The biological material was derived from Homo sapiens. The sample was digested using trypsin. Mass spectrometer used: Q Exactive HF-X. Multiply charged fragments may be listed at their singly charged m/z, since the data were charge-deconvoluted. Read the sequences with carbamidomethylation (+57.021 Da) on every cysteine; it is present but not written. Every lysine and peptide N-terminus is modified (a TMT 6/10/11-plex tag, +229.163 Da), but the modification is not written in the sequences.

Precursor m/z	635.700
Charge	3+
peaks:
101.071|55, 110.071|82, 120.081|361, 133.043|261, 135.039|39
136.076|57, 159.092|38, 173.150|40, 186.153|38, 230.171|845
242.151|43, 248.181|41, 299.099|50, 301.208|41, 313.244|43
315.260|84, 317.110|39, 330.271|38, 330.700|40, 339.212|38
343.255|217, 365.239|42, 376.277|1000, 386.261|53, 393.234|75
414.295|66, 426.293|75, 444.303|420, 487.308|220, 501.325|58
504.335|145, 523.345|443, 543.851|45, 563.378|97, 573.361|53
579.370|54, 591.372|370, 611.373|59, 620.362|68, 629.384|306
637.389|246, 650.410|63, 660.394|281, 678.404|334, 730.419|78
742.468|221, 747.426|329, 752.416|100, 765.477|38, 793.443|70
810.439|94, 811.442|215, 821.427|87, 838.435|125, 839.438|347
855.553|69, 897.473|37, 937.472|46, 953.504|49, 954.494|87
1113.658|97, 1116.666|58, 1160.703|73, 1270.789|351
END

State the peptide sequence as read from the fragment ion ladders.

Precursor (3+) at m/z 635.700: neutral mass 1904.078 Da.

We read the y series from the C-terminus, starting from water plus a proton (19.018):
y1 376.277: +357.259 = K(+229.16)
y2 504.335: +128.058 = Q
y(n) 793.443: +289.108 = unidentified residues
Last y ion to whole peptide (MH+): 1111.64 = unidentified residues

From the N-terminus, the b series, with one proton (1.007) as its origin:
b1 301.208: +300.201 = A with the terminal +229.16
b2 414.295: +113.087 = L/I
b3 501.325: +87.030 = S
b4 629.384: +128.059 = Q
b5 742.468: +113.084 = L/I
b6 855.553: +113.085 = L/I

Given the precursor mass, the b ion at 855.553 and the y ion at 793.443 break bonds that are 257.10 apart: perhaps A + W, or C(+57.02) + P, or E + Q (order unknown)

That gives ALSQLL[257.10][289.108]QK; these steps do not settle the rest. Leu and Ile weigh the same, so both are written L.

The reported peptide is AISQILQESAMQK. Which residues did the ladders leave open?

- QE: calculated 257.101, observed 257.10
- SAM: calculated 289.110, observed 289.108
Calculated mass 1904.081 Da; observed 1904.078 Da.

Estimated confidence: firm, 99%
Ion assignments: imm. Q at 101.071; cleaved tag at 230.171; b1 at 301.208; y1 at 376.277; b2 at 414.295; y2-NH3 at 487.308; b3 at 501.325; y2 at 504.335; b4-H2O at 611.373; b4 at 629.384; b5 at 742.468; y5 at 793.443; b6 at 855.553